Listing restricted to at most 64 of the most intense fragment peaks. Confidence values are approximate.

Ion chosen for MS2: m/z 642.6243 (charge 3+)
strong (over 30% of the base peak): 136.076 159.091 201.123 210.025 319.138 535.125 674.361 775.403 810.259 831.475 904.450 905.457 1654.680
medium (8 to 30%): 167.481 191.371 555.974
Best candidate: M[+15.9949]SPDM[+15.9949]TDLVETSNNIAR [probable, 90%]
Theoretical neutral mass: 1924.8506 Da
Bond coverage: 4 of 16
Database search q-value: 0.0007
Species: Flavobacterium johnsoniae
Measured neutral mass: 1924.851 Da
Residues whose order the peaks leave open: M1-D7, L8-V9, S12-R17
Fragment ions: y7 775.403; y8 13C 905.457; y8 904.450; b7 810.259; y6 674.361

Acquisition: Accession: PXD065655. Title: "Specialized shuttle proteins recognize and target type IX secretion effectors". Sample: Flavobacterium johnsoniae. The sample: strain: CJ1827 (streptomycin-resistant derivative of ATCC 17061); material: cell lysate; medium: Casitone Yeast Extract (CYE); extract: anti-GFP co-immunoprecipitation after DSSO cross-linking. The protein sample was treated with trypsin for digestion. Run on Q Exactive Plus. The software merged each recognised isotope cluster into one peak at charge 1.